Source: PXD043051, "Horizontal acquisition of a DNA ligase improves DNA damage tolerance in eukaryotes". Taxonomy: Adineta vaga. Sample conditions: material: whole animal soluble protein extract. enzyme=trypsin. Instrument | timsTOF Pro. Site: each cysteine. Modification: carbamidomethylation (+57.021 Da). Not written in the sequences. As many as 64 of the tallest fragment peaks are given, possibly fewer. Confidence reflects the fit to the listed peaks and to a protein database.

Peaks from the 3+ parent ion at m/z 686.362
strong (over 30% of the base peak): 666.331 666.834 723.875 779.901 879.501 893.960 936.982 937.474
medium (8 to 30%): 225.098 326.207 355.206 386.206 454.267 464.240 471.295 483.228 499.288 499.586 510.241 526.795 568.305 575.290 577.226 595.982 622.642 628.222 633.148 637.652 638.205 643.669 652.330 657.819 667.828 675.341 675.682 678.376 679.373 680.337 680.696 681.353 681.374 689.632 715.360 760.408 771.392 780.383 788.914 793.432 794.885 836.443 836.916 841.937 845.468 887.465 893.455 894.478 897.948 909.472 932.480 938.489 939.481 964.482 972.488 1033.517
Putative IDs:
1. LASNINLPNSTELHDYKK - 90%
Mods: none; Calculated mass: 2056.0589 Da; Explained intensity: 38%; Cleavages seen: 8 of 17; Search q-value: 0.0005
Peak identities: 666.834: y11^2+ 13C; 666.331: y11^2+; 779.901: y13^2+; 936.982: y16^2+; 657.819: y11-NH3^2+; 471.295: a5; 836.443: y14^2+; 680.696: precursor-NH3^3+; 972.488: y17^2+; 499.288: b5; 932.480: y7; 386.206: b4; 893.455: y15^2+; 1033.517: y8; 771.392: y13-NH3^2+